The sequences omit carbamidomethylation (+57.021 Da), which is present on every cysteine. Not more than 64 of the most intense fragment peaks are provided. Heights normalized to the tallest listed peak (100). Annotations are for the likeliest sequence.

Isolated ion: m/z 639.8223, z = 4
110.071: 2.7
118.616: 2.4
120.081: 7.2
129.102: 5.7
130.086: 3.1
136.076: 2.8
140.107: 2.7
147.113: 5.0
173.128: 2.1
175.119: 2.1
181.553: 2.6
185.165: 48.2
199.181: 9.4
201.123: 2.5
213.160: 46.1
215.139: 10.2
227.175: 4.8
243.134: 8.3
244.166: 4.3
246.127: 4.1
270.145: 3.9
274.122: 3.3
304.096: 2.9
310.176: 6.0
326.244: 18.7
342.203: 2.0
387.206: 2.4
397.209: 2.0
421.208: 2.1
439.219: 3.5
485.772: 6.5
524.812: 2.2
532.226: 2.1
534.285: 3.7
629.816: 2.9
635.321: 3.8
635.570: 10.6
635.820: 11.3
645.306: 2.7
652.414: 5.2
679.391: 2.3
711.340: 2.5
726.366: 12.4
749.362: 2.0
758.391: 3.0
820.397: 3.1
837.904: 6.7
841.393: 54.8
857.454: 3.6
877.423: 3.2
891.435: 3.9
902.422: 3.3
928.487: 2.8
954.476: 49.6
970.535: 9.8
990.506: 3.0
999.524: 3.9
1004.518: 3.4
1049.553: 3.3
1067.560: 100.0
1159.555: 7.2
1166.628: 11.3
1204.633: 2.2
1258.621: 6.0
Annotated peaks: {"110.07": "Imm-H", "120.08": "Imm-F", "129.10": "y1-H2O", "130.09": "y1-NH3", "147.11": "y1", "485.77": "y8²⁺", "635.32": "p-H2O⁴⁺", "635.57": "p-NH3⁴⁺", "635.82": "p-NH3⁴⁺ M+1", "711.34": "b13-H2O²⁺", "758.39": "y13-H2O²⁺", "820.40": "b7-NH3", "970.54": "y8", "1204.63": "y10"}
Assignment: QSQHDKIDASELSFPFHESILK, probability 60%
Probable co-eluting peptide: IVLLDSSLEYK/2 at m/z 640.36, with b2 213.16, y2 310.18, b3 326.24, y3 439.22, y6 726.37, y7 841.39, y8 954.48, y9 1067.56, y10 1166.63

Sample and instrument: The study's record names Escherichia coli and Homo sapiens. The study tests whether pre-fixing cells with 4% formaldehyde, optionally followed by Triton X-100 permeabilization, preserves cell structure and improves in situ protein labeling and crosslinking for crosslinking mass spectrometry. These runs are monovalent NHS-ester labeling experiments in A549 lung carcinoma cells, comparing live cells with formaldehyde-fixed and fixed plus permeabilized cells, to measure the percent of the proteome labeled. The sample: strain: A549; material: cells; treatment: no fixation; dose: 1 mM labeling reagent; time: 30 min labeling; medium: Ham's F-12K with 10% FBS. Cleavage enzyme: trypsin. Setup: Orbitrap Eclipse, HCD.